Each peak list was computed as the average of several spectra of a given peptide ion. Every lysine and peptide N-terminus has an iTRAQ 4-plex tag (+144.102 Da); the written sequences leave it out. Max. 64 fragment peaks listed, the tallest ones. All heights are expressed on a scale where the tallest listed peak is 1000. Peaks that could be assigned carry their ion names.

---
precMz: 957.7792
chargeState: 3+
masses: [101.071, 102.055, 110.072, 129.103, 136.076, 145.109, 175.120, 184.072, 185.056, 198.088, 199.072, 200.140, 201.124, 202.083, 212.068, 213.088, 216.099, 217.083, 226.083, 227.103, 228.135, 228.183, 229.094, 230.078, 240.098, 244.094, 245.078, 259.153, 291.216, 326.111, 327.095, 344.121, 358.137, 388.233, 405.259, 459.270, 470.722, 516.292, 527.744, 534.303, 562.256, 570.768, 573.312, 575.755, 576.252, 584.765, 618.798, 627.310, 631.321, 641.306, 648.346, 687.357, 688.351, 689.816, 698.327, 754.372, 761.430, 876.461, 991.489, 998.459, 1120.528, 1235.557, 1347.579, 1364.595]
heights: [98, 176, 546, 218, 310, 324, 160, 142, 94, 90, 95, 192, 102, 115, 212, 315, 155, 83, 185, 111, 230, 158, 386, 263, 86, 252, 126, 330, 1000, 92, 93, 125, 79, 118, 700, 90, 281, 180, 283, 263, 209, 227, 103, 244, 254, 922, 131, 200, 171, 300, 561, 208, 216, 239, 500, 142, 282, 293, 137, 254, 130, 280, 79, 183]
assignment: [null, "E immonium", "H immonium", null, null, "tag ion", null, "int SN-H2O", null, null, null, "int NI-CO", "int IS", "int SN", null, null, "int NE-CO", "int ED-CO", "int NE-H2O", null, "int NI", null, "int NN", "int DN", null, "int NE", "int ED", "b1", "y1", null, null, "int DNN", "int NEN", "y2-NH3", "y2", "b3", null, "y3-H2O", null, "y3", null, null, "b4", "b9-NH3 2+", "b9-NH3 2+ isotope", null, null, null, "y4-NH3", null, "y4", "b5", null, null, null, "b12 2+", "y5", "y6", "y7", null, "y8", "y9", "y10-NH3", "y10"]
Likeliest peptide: NISNNHDNNINLEDEDDINENK
Estimated probability: 99%
Other contenders: none close
Mods: only the fixed ones; Calculated mass: 2870.3158 Da; Share of listed intensity explained: 61%; Order not shown by the fragments: I2-S3, H6-L12

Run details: Species of origin: Plasmodium falciparum. Method used for fragmentation: HCD.